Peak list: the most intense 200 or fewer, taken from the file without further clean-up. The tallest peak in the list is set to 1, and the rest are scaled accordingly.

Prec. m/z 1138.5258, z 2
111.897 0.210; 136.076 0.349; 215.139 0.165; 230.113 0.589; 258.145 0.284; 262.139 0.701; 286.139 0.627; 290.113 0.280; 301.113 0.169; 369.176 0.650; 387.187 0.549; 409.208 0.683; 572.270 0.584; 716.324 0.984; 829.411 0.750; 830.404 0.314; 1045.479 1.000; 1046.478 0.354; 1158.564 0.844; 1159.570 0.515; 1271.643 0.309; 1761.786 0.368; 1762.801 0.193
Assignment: N[Deamidated]GITQGDC[Carbamidomethyl]SAIISELGSYFDK
Estimated probability: 95%
Mods: deamidation on N1 and carbamidomethylation on C8
Formula: C97H150N24O37S
Error: +2.5 ppm
Matched intensity: 93%
Bonds covered: 11 of 20
Neutral mass: 2275.037 Da
Fragment matches: immonium Y (136.08), internal IT (215.14), internal TQ (230.11), a3 (258.15), y2 (262.14), b3 (286.14), internal QGD (301.11), b4-H2O (369.18), b4 (387.19), y3 (409.21), b6 (572.27), y6 (716.32), y7 (829.41), y9 (1045.48), y9 isotope (1046.48), y10 (1158.56), y10 isotope (1159.57), y11 (1271.64), y16 (1761.79), y16 isotope (1762.80)

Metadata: The sample is from Synechococcus elongatus PCC 7942 = FACHB-805. The sample: strain: PCC 7942; material: isolated thylakoid membranes; genotype: wild type; medium: BG11; treatment: growth light (40 µmol photons m-2 s-1); time: 14 days. Peptides were produced with trypsin as the protease. The mass spectrometer was Q Exactive.